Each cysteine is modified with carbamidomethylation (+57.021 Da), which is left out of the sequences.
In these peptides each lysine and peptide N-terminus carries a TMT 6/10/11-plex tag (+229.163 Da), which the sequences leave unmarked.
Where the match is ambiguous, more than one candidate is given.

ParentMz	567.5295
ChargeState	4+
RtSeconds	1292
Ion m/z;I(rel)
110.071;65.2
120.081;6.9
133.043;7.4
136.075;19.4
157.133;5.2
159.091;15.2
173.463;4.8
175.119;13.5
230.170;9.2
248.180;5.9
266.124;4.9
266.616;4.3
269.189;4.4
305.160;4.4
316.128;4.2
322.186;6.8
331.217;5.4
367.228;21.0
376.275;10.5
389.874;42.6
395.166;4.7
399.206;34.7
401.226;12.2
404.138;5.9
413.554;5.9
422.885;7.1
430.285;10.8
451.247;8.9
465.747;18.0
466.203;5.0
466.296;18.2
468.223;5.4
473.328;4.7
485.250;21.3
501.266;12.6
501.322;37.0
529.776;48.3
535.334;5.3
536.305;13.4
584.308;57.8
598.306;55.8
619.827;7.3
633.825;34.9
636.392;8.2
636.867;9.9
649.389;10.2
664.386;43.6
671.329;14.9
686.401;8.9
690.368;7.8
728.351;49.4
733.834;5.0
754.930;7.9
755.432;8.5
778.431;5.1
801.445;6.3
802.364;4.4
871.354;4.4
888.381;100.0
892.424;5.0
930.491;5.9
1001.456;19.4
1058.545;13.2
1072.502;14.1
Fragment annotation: 175.12 (y_1); 322.19 (y_2); 485.25 (y_3); 671.33 (y_4); 728.35 (y_5); 888.38 (y_6); 1001.46 (y_7); 1072.50 (y_8); 733.83 (y_12++); 802.36 (y_13++); 331.22 (b_1); 430.29 (b_2); 501.32 (b_3); 664.39 (b_4); 801.45 (b_5); 401.23 (b_5++); 930.49 (b_6); 465.75 (b_6++); 501.27 (b_7++); 1058.55 (b_8); 529.78 (b_8++); 598.31 (b_9++); 399.21 (b_9+++); 633.83 (b_10++); 422.89 (b_10+++); 690.37 (b_11++); 305.16 (y_2-NH3); 468.22 (y_3-NH3); 871.35 (y_6-NH3); 473.33 (a_3); 636.39 (a_4); 266.12 (internal AGH); 395.17 (internal HEAG); 404.14 (internal CGW); 110.07 (imm(H)); 120.08 (imm(F)); 133.04 (imm(C(cam))); 136.08 (imm(Y)); 159.09 (imm(W)); 230.17 (intact tag)
Putative IDs:
#1 TVAYHEAGHAICGWYFR (confidence 0.99)
Chemical formula: C102[13C]4H148N27[15N]O26S
Calculated monoisotopic mass: 2266.0945 Da
Backbone bonds with an ion: 16 of 16
Source protein: Mitochondrial respiratory chain complexes assembly protein rca1-like protein (CTHT_0029080, G0S820)
Residues: 720-736
Neutral mass: 2266.089 Da

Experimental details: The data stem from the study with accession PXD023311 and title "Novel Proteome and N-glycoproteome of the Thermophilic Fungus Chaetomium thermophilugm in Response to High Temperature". Organism of origin: Thermochaetoides thermophila. Recorded for this sample: strain: CGMCC 3.17990; material: mycelium; medium: CCM medium; time: 3 days growth; temperature: 30, 50 and 55 °C mixed in one TMT set; fraction: 1. Protein cleavage by trypsin. Instrument: Q Exactive Plus; fragmentation: HCD.